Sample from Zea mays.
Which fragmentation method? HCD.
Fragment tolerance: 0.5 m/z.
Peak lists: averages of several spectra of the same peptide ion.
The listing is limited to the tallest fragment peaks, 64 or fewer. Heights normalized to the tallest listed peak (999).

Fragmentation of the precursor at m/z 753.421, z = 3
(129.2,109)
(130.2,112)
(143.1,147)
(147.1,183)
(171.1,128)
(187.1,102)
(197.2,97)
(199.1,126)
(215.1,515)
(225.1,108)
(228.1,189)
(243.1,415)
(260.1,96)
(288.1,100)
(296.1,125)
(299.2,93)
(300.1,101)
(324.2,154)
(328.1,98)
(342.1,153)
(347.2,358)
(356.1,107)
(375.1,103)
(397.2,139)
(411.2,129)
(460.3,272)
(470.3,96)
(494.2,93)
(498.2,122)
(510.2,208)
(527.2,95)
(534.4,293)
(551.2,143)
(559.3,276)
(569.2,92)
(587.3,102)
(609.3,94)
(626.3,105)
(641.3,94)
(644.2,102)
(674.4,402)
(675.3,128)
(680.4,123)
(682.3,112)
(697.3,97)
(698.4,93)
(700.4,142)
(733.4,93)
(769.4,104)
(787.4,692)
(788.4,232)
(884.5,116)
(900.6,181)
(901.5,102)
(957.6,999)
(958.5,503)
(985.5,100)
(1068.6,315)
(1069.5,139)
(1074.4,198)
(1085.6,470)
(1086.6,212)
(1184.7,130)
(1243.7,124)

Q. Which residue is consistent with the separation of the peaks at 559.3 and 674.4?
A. Observed difference: 115.1. Matching residue: aspartate (D). Residue mass: 115.0.

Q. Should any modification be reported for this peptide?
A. The answer is no.

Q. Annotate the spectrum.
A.
ion	m/z
y1	147.1
a2	215.1
b2-18	225.1
b2	243.1
y2	260.1
b3-18	324.2
b3	342.1
y3	347.2
b4-18	411.2
y4	460.3
y5	559.3
b6-18	569.2
b6 or b12^2	587.3
y6	674.4
y6 13C	675.3
b7-18	682.3
b7	700.4
y7-18 or b8-18	769.4
y7 or b8	787.4
y8	900.6
y8 13C	901.5
y9	957.6
y9 13C	958.5
b10-18	985.5
y10-17	1068.6
y10-17 13C	1069.5
b11	1074.4
y10	1085.6
y10 13C	1086.6
y11	1184.7

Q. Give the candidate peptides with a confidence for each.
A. ELVSTGLSSEAVQGIIDVLSIK
ID confidence: confident

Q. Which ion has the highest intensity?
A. That peak, m/z 957.6, is y9: the last 9 residues (GIIDVLSIK), charge 1+.